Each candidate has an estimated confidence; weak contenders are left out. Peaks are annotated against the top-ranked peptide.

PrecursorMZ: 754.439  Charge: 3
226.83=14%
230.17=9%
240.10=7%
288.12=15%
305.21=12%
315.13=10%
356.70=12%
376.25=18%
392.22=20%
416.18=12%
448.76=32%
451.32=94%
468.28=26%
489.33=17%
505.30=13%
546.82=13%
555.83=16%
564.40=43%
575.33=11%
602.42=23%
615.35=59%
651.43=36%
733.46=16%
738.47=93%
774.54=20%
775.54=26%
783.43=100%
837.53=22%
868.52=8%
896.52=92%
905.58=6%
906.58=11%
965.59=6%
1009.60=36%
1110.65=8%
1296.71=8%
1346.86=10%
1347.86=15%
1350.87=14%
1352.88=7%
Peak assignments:
| m/z | ion |
|---|---|
| 288.12 | internal-TGE |
| 305.21 | intact tag |
| 315.13 | internal-GEQ |
| 416.18 | internal-TGEQ |
| 451.32 | y1 |
| 468.28 | b1 |
| 564.40 | y2 |
| 615.35 | b2 |
| 651.43 | y3 |
| 738.47 | y4 |
| 783.43 | b4 |
| 837.53 | y5 |
| 868.52 | a5 |
| 896.52 | b5 |
| 965.59 | y6 |
| 1009.60 | b6 |
| 1110.65 | b7 |
| 1296.71 | b9 |
Shortlist: {"[TMTpro]-YFPALLTGEQVSSLK[TMTpro]": "99%"}
Intensity explained: 68%; Cleavages seen: 12 of 14
Likely also present: [TMTpro]-ALIMPILK[TMTpro], charge 2, m/z 754.00; its peaks: b2 489.33, b3 602.42, b4 733.46, y4 774.54, y5 905.58

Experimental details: Digestion enzyme: trypsin. MS used: Orbitrap Fusion Lumos.